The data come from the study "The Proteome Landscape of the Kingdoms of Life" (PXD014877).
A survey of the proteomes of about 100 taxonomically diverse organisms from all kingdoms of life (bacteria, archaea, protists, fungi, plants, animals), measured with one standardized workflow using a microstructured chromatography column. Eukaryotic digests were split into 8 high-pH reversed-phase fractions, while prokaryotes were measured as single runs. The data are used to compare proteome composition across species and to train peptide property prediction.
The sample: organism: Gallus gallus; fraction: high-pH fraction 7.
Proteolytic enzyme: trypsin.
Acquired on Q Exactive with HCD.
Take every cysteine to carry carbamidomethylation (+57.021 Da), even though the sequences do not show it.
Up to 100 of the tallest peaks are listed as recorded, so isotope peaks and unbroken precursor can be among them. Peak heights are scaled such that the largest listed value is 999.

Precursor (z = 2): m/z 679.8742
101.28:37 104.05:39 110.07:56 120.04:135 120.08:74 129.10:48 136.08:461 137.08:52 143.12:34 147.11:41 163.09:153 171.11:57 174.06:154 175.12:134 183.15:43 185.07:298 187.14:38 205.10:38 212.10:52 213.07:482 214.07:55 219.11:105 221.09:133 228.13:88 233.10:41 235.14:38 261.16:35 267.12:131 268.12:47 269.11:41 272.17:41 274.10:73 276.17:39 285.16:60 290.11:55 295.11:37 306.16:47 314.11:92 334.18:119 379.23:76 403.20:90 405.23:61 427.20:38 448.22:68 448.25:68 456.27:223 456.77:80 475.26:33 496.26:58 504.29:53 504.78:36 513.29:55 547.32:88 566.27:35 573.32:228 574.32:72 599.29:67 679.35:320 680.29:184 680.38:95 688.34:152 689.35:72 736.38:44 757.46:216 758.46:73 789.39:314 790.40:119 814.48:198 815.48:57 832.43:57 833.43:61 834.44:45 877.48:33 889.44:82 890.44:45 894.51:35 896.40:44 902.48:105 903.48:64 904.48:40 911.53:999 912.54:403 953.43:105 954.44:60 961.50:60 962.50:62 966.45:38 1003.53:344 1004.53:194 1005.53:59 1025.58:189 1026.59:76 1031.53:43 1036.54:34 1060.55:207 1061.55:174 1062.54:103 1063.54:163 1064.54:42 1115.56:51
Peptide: YGINPGPIVATTR
ID confidence: very strong, 99%
PTMs: none | Monoisotopic mass: 1357.7354 Da | Share of listed intensity explained: 36% | Backbone bonds with an ion: 8 of 12 | Order not shown by the fragments: Y1-G2, P7-I8, V9-T11
Peak labels: 175.12 y1+, 276.17 y2+, 547.32 y5+, 757.46 y7+, 379.23 y7++, 814.48 y8+, 911.53 y9+, 456.27 y9++, 1025.58 y10+, 513.29 y10++, 221.09 b2+, 334.18 b3+, 448.22 b4+, 894.51 y9-NH3+, 504.29 y10-H2O++, 504.78 y10-NH3++, 285.16 int. GIN, 136.08 imm Y, 137.08 imm Y isotope, 456.77 y9++ isotope, 758.46 y7+ isotope, 815.48 y8+ isotope, 912.54 y9+ isotope, 1026.59 y10+ isotope